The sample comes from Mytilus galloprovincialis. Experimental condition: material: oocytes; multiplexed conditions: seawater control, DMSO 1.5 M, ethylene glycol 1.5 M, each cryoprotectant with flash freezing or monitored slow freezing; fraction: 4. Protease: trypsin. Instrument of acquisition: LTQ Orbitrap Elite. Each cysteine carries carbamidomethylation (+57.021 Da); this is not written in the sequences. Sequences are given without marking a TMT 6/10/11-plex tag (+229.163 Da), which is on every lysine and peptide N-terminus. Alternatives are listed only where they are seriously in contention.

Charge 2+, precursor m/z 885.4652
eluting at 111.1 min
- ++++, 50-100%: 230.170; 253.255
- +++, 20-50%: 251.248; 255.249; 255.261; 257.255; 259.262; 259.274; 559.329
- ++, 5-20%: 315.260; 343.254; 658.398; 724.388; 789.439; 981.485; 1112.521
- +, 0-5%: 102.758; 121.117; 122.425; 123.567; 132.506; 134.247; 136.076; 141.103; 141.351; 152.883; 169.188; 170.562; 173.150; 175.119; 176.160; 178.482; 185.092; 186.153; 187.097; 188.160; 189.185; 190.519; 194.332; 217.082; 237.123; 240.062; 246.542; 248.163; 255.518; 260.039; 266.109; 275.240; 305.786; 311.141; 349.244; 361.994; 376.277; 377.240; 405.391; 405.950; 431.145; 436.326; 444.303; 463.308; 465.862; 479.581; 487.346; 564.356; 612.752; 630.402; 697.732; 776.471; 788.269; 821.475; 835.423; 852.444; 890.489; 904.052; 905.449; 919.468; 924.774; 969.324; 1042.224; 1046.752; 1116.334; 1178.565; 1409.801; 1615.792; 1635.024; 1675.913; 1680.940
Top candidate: ITDVMEQCTSK, confident
Elemental formula: C68[13C]8H130N16[15N]2O25S2; Calculated monoisotopic mass: 1768.9105 Da; Precursor mass error: +3.0 ppm; Matched intensity: 30%; Bond coverage: 10 of 10; Protein: DNA replication licensing factor MCM7 (MCM7, A0A8B6GN57); Position in protein: 681-691; Organism: Mytilus galloprovincialis; Observed mass: 1768.916 Da; Order not shown by the fragments: none
Peak labels:
ion	m/z
whole tag	230.170
a1	315.260
b1	343.254
y1	376.277
b2	444.303
y2	463.308
b3	559.329
y3	564.356
a4	630.402
b4	658.398
y4	724.388
b5	789.439
y5-17	835.423
y5	852.444
y6	981.485
y7	1112.521